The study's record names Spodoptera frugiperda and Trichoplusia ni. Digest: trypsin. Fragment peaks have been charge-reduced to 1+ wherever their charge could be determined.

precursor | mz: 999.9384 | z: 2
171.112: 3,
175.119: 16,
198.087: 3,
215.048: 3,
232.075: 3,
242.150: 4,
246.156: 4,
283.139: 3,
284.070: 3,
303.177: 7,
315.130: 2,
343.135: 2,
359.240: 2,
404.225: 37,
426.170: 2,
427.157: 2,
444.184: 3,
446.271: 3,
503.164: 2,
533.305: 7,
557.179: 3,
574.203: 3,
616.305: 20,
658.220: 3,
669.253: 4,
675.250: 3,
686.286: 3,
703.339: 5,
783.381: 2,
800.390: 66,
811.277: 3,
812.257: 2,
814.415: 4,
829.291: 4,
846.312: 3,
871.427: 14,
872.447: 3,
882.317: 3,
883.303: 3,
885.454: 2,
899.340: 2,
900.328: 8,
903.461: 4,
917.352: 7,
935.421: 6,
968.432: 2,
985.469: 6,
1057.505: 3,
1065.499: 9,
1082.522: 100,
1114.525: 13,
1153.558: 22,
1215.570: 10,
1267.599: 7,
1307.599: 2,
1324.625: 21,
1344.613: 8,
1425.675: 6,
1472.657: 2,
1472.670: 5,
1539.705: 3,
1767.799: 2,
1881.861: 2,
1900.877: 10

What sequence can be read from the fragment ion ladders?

From precursor m/z 999.9384 and charge 2+, the neutral mass comes to 1997.862 Da.

From a start of water plus a proton (19.018), the y ions read from the C-terminal end:
y1 175.119: +156.101 = R
y2 246.156: +71.037 = A
y3 303.177: +57.021 = G
y4 404.225: +101.048 = T
y6 616.305: +212.080 = a gap consistent with D + P
y7 703.339: +87.034 = S
y8 800.390: +97.051 = P
y9 871.427: +71.037 = A
y10 985.469: +114.042 = N
y11 1082.522: +97.053 = P
y12 1153.558: +71.036 = A
y13 1267.599: +114.041 = N
y14 1324.625: +57.026 = G
y15 1425.675: +101.050 = T
y16 1539.705: +114.030 = N
y 1767.799: +228.094 = a gap consistent with D + L/I, or E + V, or M + P, or N + N
Step from the last y ion to MH+: 231.07 = a gap consistent with A + C(+57.02)

b-ion ladder, read starting at the N-terminus, from a single proton (1.007):
b2 232.075: +231.068 = a gap consistent with A + C(+57.02)
b 574.203: +342.128 = a gap (residues unknown)
b 675.250: +101.047 = T
b 846.312: +171.062 = a gap consistent with G + N
b 917.352: +71.040 = A

Combined: [231.068][228.094]NTGNAPNAPS[212.080]TGAR. These steps give only the mass of each gap.

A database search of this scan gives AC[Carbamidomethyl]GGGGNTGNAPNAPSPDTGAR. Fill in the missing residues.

231.068: AC[Carbamidomethyl], 231.068 by calculation
228.094: GGGG, 228.086 by calculation
212.080: PD, 212.080 by calculation
The whole peptide comes to 1997.861 Da, against 1997.862 measured.

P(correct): 99%
Annotated peaks:
175.119 → y1
232.075 → b2
246.156 → y2
283.139 → NAP internal
303.177 → y3
404.225 → y4
557.179 → b7-NH3
574.203 → b7
616.305 → y6
658.220 → b8-NH3
675.250 → b8
703.339 → y7
800.390 → y8
829.291 → b10-NH3
846.312 → b10
871.427 → y9
899.340 → b11-H2O
900.328 → b11-NH3
917.352 → b11
985.469 → y10
1065.499 → y11-NH3
1082.522 → y11
1153.558 → y12
1267.599 → y13
1307.599 → y14-NH3
1324.625 → y14
1425.675 → y15
1539.705 → y16
1767.799 → y20